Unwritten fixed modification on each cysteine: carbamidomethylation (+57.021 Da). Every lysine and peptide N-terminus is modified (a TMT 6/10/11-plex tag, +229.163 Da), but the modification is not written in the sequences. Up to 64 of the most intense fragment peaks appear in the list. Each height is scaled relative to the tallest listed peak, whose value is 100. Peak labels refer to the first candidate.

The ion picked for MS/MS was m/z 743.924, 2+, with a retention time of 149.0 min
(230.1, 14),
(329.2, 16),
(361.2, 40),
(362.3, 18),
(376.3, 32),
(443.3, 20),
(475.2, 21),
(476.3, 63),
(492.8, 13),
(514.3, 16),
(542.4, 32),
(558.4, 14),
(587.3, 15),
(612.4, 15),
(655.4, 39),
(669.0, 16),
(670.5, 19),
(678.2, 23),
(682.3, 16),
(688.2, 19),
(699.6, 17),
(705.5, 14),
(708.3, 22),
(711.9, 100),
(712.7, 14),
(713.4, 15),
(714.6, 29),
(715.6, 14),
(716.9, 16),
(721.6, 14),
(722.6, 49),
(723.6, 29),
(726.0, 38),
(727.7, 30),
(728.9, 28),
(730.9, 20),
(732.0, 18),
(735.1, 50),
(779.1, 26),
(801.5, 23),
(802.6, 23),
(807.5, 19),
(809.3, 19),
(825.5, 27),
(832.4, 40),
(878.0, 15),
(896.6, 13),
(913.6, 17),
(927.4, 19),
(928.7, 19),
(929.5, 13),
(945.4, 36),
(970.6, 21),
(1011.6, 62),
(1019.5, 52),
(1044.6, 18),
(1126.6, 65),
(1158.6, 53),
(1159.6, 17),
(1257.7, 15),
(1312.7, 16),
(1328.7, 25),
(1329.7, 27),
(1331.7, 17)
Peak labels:
* 361.2 = y_3
* 476.3 = y_4
* 832.4 = y_8
* 945.4 = y_9
* 1044.6 = y_10
* 1158.6 = y_11
* 329.2 = b_1
* 443.3 = b_2
* 542.4 = b_3
* 655.4 = b_4
* 825.5 = b_6
* 896.6 = b_7
* 1011.6 = b_8
* 1126.6 = b_9
* 1312.7 = b_11
* 927.4 = y_9-18
* 807.5 = b_6-18
* 514.3 = a_3
* 735.1 = parent-18^2+
* 1159.6 = y_11 isotope
Match: VNVIGLADDSVR
Probability: 0.99
Competing matches: none
Modified residues: only the fixed ones
Chemical formula: C61[13C]4H112N17[15N]O21
Theoretical neutral mass: 1485.8354 Da
Bonds covered: 9 of 11
Source protein: Prolyl endopeptidase-like (Prepl, Q8C167)
Protein positions: 369-380
Species: Mus musculus
Termini: one end was not made by the enzyme

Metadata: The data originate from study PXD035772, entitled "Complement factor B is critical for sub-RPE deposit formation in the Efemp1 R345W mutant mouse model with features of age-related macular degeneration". Sample organism: Mus musculus. The digest was prepared with trypsin. The instrument was Orbitrap Fusion Lumos, and the fragmentation method was CID. The fragment scans are low resolution (about ±0.5 m/z).